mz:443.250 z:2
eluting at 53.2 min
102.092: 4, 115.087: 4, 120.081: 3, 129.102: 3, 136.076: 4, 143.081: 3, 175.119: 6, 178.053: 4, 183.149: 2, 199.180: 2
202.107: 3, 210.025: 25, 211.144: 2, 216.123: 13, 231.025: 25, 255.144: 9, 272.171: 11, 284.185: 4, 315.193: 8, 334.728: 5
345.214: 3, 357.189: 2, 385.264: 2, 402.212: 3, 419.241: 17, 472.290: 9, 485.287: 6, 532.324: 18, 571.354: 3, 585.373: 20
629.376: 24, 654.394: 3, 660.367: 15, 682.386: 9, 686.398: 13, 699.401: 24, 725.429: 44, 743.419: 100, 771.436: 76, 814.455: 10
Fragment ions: 175.119: y1 +R; 272.171: y2 +P; 419.241: y3 +F; 532.324: y4 +L; 629.376: y5 +P; 315.193: y5^2+; 686.398: y6 +G; 743.419: y7 +G; 814.455: y8 +A; 143.081: b2 +AA; 255.144: y2-17; 402.212: y3-17; 115.087: a2; 183.149: internal PL-28; 211.144: internal PL; 120.081: imm. F
First choice: AAGGPLFPR, probability 0.99
Modified residues: none; Elemental formula: C41H64N12O10; Theoretical neutral mass: 884.4868 Da; Explained intensity: 43%; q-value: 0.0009; From protein: carotenoid 9,10-dioxygenase (CHLRE_03g149650v5, A8J2Q9); Position in protein: 147-155; Species: Chlamydomonas reinhardtii; Neutral mass: 884.485 Da; Residues whose order the peaks leave open: none

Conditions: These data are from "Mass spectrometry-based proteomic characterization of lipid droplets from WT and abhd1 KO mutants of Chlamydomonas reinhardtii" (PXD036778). Organism of origin: Chlamydomonas reinhardtii. Enzymatic digestion was performed using trypsin. The mass spectrometer was Q Exactive HF.